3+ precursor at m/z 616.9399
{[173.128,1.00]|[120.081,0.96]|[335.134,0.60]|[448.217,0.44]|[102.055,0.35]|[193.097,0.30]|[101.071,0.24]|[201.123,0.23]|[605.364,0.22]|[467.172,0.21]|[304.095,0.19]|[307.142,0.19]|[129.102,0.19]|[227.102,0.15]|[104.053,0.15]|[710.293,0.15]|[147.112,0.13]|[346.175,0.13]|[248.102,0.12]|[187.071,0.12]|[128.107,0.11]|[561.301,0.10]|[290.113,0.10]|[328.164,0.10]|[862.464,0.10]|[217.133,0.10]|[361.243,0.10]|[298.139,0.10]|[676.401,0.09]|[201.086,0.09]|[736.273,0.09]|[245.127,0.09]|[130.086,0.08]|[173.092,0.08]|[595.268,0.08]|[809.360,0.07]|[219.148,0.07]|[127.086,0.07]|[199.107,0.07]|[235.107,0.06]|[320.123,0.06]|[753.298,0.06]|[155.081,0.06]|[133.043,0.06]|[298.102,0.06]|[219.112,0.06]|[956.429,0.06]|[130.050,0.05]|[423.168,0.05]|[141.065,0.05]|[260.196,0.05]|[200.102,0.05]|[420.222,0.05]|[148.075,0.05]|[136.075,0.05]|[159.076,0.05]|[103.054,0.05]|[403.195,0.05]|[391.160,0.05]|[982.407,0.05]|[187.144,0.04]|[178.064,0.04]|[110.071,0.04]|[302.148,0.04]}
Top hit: no reliable match
Neutral mass: 1847.798 Da

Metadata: The sample derives from Rattus norvegicus. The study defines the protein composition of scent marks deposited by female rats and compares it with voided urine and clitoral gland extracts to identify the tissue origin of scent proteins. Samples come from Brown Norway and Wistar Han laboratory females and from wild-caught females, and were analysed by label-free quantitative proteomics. The protein sample was treated with trypsin for digestion.